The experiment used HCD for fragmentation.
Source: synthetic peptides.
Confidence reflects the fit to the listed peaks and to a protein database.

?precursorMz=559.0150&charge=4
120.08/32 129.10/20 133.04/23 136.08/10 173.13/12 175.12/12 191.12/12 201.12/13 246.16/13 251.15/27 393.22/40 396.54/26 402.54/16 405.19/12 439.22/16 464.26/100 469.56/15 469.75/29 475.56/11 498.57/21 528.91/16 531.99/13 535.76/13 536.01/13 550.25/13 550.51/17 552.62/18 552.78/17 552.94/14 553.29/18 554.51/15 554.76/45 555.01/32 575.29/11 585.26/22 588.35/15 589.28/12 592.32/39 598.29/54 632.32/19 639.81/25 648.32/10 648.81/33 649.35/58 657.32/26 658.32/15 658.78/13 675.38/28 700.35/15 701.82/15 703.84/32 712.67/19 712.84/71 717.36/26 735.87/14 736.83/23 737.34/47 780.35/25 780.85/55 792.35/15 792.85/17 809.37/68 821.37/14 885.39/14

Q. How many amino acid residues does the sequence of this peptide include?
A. 19 residues in total.

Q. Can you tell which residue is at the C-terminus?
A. R (arginine).

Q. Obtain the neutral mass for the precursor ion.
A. 2232.031 Da [(m/z − 1.00728) × 4].

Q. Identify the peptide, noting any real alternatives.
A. IHTGERPFPC(+57.02)TQC(+57.02)GQAFAR [99%]

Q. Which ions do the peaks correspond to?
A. 175.12 (y1), 246.16 (y2), 393.22 (y3), 464.26 (y4), 592.32 (y5), 649.35 (y6), 809.37 (y7), 405.19 (y7^2), 251.15 (b2), 469.75 (b8^2), 598.29 (b10^2), 648.81 (b11^2), 712.84 (b12^2), 475.56 (b12^3), 792.85 (b13^2), 528.91 (b13^3), 821.37 (b14^2), 885.39 (b15^2), 575.29 (y5-NH3), 632.32 (y6-NH3), 792.35 (y7-NH3), 589.28 (b10-H2O^2), 639.81 (b11-H2O^2), 703.84 (b12-H2O^2), 554.51 (parent-H2O^4), 554.76 (parent-NH3^4), 120.08 (imm. F), 133.04 (imm. C(cam)), 555.01 (parent-NH3^4 M+1)